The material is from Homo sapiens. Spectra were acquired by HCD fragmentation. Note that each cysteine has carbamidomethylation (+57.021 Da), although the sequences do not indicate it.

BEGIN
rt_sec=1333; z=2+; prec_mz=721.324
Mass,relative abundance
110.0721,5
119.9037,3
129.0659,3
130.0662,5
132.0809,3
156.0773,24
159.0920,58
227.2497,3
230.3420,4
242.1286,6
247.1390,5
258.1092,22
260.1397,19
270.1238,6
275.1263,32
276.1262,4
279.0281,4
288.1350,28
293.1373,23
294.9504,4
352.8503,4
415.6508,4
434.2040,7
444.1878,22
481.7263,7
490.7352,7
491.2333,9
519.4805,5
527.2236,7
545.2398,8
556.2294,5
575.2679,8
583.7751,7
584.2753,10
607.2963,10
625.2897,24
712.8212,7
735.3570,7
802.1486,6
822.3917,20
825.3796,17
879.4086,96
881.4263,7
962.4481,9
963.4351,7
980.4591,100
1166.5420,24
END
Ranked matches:
  SSTWTGSQNTVHH, near certain, 99%
Formula: C60H88N20O22
Source protein: Zinc finger protein 114 (ZNF114, Q8NC26)
Neutral mass: 1440.633 Da
Residues the ladder does not order: S1-T3, N9-V11
What each peak is:
110.0721 Imm-H
156.0773 y1
159.0920 Imm-W
258.1092 b3-H2O
260.1397 int(TW-CO)
270.1238 int(TW-H2O)
275.1263 y2-H2O
288.1350 int(TW)
293.1373 y2
444.1878 b4-H2O
481.7263 y9-H2O++
490.7352 y9++
491.2333 y9++ isotope
545.2398 b5-H2O
575.2679 y10-NH3++
583.7751 y10++
584.2753 y10++ isotope
607.2963 y5
625.2897 y11-H2O++
712.8212 prec-NH3++
735.3570 y6
822.3917 y7
879.4086 y8
962.4481 y9-H2O
963.4351 y9-NH3
980.4591 y9
1166.5420 y10